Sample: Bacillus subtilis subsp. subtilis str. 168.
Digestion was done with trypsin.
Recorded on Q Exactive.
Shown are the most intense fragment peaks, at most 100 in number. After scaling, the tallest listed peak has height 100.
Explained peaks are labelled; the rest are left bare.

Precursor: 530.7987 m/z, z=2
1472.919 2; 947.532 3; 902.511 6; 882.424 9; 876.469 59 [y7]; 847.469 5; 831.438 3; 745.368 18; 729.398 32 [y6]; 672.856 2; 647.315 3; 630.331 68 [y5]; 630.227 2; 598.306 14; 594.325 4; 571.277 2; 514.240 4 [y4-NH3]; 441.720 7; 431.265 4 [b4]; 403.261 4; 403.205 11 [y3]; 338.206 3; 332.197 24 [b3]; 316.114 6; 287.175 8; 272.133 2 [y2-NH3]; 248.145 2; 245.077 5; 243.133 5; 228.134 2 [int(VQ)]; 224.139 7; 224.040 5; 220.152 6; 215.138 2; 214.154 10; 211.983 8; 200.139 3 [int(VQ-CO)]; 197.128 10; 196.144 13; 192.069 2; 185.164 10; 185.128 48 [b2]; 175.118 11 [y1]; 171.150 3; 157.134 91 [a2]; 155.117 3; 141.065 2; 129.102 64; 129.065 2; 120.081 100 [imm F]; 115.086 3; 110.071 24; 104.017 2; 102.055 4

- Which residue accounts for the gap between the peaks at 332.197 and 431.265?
  With a residue mass of 99.068, valine (V) matches the gap of 99.068.

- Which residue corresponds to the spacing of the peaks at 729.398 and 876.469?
  Gap 147.071: phenylalanine (F), residue mass 147.068.

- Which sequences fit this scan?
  {"AIFVVQNNR": "99%"}